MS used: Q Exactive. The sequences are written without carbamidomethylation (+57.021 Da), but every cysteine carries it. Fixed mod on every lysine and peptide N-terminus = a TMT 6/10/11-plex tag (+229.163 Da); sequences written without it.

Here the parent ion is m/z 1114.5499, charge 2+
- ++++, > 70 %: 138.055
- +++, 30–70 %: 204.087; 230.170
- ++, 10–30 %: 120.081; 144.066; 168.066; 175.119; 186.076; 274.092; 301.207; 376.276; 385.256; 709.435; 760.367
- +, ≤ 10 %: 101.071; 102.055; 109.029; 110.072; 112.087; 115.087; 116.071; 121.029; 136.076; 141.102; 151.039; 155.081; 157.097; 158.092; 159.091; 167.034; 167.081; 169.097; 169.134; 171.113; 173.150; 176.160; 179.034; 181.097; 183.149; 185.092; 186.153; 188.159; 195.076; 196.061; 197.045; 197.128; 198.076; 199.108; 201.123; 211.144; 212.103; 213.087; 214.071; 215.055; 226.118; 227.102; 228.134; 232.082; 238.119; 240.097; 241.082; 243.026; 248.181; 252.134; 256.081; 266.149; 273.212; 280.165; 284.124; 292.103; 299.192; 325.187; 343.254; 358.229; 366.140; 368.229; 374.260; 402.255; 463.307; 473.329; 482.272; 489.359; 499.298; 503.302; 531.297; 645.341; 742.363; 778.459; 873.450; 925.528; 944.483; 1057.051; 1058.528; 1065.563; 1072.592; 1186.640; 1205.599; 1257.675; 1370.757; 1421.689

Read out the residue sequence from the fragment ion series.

Precursor (2+) at m/z 1114.5499: neutral mass 2227.085 Da.

Take water plus a proton (19.018) as the start and read the y series from the C-terminus:
y1 175.119: +156.101 = R
y3 385.256: +210.137 = a gap that could be L/I + P
y4 499.298: +114.042 = N
y6 709.435: +210.137 = a gap that could be L/I + P
From the last y ion to the intact peptide (MH+): 1518.66 = an unassigned stretch

b ions, from the N-terminus, starting at a proton (1.007):
b1 301.207: +300.200 = A with the terminal +229.16
b2 402.255: +101.048 = T
b3 531.297: +129.042 = E
b4 645.341: +114.044 = N
b5 760.367: +115.026 = D
b6 873.450: +113.083 = L/I
b7 944.483: +71.033 = A
b8 1058.528: +114.045 = N
b9 1205.599: +147.071 = F

Between the cleavages of b 1205.599 and y 709.435, by the precursor mass: 314.07 = an unassigned stretch

Result: ATENDLANF<gap 314.07><gap 210.137>N<gap 210.137>R, incomplete where a mass is shown. Read L as L or I.

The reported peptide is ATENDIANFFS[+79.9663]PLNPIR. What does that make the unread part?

314.07 Da is FS[+79.9663], whose residues add up to 314.067.
210.137 Da is PL, whose residues add up to 210.137.
210.137 Da is PI, whose residues add up to 210.137.
Peptide mass: 2227.088 Da (calculated).

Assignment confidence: 99%
Peak annotations: y1 at 175.119, y3 at 385.256, y4 at 499.298, y6 at 709.435, b1 at 301.207, b2 at 402.255, b3 at 531.297, b4 at 645.341, b5 at 760.367, b6 at 873.450, b7 at 944.483, b8 at 1058.528, b9 at 1205.599, y1-NH3 at 158.092, y3-NH3 at 368.229, y4-NH3 at 482.272, y7-H3PO4 at 778.459, y8-H3PO4 at 925.528, y9-H3PO4 at 1072.592, y10-H3PO4 at 1186.640, y11-H3PO4 at 1257.675, y12-H3PO4 at 1370.757, b5-H2O at 742.363, b11-H3PO4 at 1421.689, a1 at 273.212, a2 at 374.260, a3 at 503.302, precursor-H3PO4^2 at 1065.563, internal PLN at 325.187, imm E at 102.055, imm R-NH3 at 112.087, imm F at 120.081, whole tag at 230.170